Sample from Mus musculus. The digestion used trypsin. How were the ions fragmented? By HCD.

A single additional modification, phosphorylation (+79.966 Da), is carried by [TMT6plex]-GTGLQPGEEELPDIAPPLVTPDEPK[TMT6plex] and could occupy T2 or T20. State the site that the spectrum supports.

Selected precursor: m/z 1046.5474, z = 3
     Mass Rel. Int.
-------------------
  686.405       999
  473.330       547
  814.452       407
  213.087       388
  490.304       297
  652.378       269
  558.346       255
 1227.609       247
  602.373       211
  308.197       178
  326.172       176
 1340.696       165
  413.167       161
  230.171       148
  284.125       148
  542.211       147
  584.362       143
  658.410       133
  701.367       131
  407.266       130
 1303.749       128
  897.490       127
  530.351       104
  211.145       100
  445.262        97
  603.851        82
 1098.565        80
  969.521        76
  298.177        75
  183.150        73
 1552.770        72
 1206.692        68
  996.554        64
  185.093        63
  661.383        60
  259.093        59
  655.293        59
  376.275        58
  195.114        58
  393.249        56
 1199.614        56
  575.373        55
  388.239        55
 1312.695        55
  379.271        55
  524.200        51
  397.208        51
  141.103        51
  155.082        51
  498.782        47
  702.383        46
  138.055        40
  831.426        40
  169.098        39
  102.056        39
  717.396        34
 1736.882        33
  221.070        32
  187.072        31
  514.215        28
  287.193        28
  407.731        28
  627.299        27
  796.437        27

For b4 at 558.346, b5 at 686.405 and b10 at 1227.609, T20 gives a match and placement on T2 gives none. The position is T20, as in [TMT6plex]-GTGLQPGEEELPDIAPPLVT[Phospho]PDEPK[TMT6plex].

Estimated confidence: very high, 99%
Fragment ions: 102.056 [imm(E)]; 141.103 [internal AP-CO]; 155.082 [internal PG]; 169.098 [internal AP]; 183.150 [internal LP-CO]; 185.093 [internal PD-CO]; 187.072 [internal GE]; 195.114 [internal PP]; 211.145 [internal LP]; 213.087 [internal PD]; 230.171 [intact tag]; 259.093 [internal EE]; 284.125 [internal PGE]; 287.193 [b1]; 308.197 [internal PPL]; 326.172 [internal LPD]; 376.275 [y1]; 388.239 [b2]; 397.208 [internal PDIA]; 407.266 [internal PPLV]; 407.731 [y5++]; 413.167 [internal PGEE]; 445.262 [b3]; 473.330 [y2]; 498.782 [y7-H3PO4++]; 530.351 [a4]; 542.211 [internal PGEEE]; 558.346 [b4]; 584.362 [y3-H2O]; 602.373 [y3]; 603.851 [y9-H3PO4++]; 652.378 [y10-H3PO4++]; 655.293 [internal PGEEEL]; 658.410 [a5]; 686.405 [b5]; 701.367 [y10++]; 717.396 [y4]; 796.437 [y5-H2O]; 814.452 [y5]; 897.490 [y6-H3PO4]; 969.521 [b8]; 996.554 [y7-H3PO4]; 1098.565 [b9]; 1199.614 [a10]; 1206.692 [y9-H3PO4]; 1227.609 [b10]; 1303.749 [y10-H3PO4]; 1312.695 [a11]; 1340.696 [b11]; 1552.770 [b13]; 1736.882 [b15]